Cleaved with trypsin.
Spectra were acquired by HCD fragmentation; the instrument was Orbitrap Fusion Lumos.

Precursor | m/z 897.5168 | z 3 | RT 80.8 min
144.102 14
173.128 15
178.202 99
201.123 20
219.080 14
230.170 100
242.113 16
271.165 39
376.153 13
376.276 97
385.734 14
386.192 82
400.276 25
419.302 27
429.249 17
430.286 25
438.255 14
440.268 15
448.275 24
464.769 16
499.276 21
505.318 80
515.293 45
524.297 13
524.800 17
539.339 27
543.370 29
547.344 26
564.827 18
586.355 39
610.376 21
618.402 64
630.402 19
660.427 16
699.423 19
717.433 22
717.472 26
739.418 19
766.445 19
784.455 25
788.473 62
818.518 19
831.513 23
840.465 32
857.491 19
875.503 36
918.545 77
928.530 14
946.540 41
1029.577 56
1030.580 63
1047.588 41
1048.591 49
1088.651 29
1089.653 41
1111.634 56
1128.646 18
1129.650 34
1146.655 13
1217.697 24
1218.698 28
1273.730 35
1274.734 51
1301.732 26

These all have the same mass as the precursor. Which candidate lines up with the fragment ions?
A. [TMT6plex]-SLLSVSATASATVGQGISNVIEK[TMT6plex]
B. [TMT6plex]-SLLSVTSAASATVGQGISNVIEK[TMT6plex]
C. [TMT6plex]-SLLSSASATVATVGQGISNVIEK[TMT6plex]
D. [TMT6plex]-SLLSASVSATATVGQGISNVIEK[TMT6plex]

The answer is C. Matched b and y fragment ions: 13 for A, 13 for B, 18 for C and 14 for D.

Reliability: confident
Peak annotations: 376.276 -> y1; 505.318 -> y2; 618.402 -> y3; 717.472 -> y4; 831.513 -> y5; 918.545 -> y6; 1088.651 -> y8; 1273.730 -> y10; 430.286 -> b2; 543.370 -> b3; 630.402 -> b4; 717.433 -> b5; 788.473 -> b6; 875.503 -> b7; 946.540 -> b8; 1047.588 -> b9; 1146.655 -> b10; 1217.697 -> b11; 699.423 -> b5-18; 857.491 -> b7-18; 928.530 -> b8-18; 1029.577 -> b9-18; 1128.646 -> b10-18; 173.128 -> LS-28 internal; 201.123 -> LS internal; 230.170 -> whole tag; 1030.580 -> b9-18 13C; 1048.591 -> b9 13C; 1218.698 -> b11 13C; 1274.734 -> y10 13C